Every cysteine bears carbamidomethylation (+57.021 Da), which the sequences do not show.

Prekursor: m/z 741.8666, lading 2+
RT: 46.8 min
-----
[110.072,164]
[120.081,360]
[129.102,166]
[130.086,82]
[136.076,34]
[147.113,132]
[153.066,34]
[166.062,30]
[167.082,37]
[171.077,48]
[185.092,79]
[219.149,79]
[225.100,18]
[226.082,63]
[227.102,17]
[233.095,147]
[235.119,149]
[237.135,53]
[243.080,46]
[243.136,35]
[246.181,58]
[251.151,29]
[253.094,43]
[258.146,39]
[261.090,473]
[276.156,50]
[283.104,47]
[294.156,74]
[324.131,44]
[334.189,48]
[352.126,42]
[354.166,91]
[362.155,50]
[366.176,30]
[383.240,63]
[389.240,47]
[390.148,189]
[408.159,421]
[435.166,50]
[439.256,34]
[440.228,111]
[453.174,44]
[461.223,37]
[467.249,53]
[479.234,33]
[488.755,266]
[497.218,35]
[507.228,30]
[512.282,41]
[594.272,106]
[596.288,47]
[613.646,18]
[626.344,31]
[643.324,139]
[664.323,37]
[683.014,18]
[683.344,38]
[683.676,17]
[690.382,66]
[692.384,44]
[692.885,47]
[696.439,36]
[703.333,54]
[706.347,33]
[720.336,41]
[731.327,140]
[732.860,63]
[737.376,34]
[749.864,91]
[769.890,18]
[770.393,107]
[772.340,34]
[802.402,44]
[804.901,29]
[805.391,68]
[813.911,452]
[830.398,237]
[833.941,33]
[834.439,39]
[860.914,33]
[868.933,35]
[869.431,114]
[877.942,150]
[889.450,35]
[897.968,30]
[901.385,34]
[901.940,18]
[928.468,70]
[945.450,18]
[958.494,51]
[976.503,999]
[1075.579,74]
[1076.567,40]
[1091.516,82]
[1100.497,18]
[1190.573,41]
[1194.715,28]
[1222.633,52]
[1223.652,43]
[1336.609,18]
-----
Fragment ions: 147.113 = y1 +K, 246.181 = y2 +V, 383.240 = y3 +H, 512.282 = y4 +E, 643.324 = y5 +M, 440.228 = y7^2 +HV, 976.503 = y8 +P, 488.755 = y8^2, 1075.579 = y9 +V, 1222.633 = y10 +F, 261.090 = b2 +EM, 408.159 = b3 +F, 507.228 = b4 +V, 1100.497 = b9, 1336.609 = b11 +HV, 129.102 = y1-H2O, 130.086 = y1-NH3, 958.494 = y8-H2O, 243.080 = b2-H2O, 390.148 = b3-H2O, 233.095 = a2, 479.234 = a4, 732.860 = p-H2O^2, 235.119 = int. PH, 237.135 = int. HV, 334.189 = int. VPH, 366.176 = int. EHV, 497.218 = int. HVME, 594.272 = int. PHVME, 731.327 = int. PHVMEH, 110.072 = imm(H), 120.081 = imm(F)
Leading candidate: EMFVPHVMEHVK (very strong)
Modified residues: none; Molecular formula: C67H103N17O17S2; Calculated mass: 1481.7159 Da; Error: +1.8 ppm; Backbone bonds with an ion: 9 of 11; Protein's organism: Homo sapiens; Observed mass: 1481.719 Da; Order taken from the database: E1-M2, H6-V7

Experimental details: The sample originates from Homo sapiens. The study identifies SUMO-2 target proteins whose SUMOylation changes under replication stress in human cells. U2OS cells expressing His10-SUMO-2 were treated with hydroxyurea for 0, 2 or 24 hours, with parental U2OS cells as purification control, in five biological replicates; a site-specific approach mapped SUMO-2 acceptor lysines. Sample details: strain: U2OS; treatment: hydroxyurea; time: 24 h; extract: His10-SUMO-2 conjugate purification (denaturing). Proteolytic enzyme: trypsin. How were the ions fragmented? By HCD.